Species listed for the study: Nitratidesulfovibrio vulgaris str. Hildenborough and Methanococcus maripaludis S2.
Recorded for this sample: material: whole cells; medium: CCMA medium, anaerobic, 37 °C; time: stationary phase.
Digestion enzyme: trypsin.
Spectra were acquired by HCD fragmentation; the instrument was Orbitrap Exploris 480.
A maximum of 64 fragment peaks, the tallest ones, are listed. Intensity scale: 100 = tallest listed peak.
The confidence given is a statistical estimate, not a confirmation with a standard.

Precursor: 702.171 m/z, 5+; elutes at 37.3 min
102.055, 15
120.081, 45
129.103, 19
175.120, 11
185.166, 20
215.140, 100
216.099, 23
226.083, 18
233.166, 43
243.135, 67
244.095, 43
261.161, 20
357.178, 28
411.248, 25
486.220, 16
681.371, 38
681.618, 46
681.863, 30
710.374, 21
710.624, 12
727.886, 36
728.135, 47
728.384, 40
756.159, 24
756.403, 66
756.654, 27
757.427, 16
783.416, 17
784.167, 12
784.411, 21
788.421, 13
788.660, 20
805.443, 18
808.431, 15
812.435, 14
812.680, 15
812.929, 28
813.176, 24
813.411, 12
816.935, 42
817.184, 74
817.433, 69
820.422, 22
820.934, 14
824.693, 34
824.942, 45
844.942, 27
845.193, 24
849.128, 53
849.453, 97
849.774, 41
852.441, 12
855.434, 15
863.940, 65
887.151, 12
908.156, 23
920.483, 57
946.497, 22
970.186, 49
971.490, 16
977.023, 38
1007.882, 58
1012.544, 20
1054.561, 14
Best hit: LENELADLRAEQTALLSQWEREKGSIDHVR
Confidence: 0.99
Modified residues: none | Theoretical neutral mass: 3505.7914 Da | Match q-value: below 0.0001 | Protein match: Chaperone protein ClpB (clpB, Q72AW6) | Observed mass: 3505.819 Da | Order taken from the database: L1-E2, L8-R9, A10-T13, Q18-K23, G24-D27, H28-V29
Assignments:
- 175.120: y1 +R
- 411.248: y3 +HV
- 783.416: y7
- 820.422: y13++
- 863.940: y14++ +S
- 920.483: y15++ +L
- 977.023: y16++ +L
- 1012.544: y17++ +A
- 908.156: y23+++
- 946.497: y24+++ +D
- 970.186: y25+++ +A
- 1007.882: y26+++ +L
- 243.135: b2 +LE
- 357.178: b3 +N
- 486.220: b4 +E
- 1054.561: b9
- 855.434: y14-NH3++
- 215.140: a2
- 102.055: Imm-E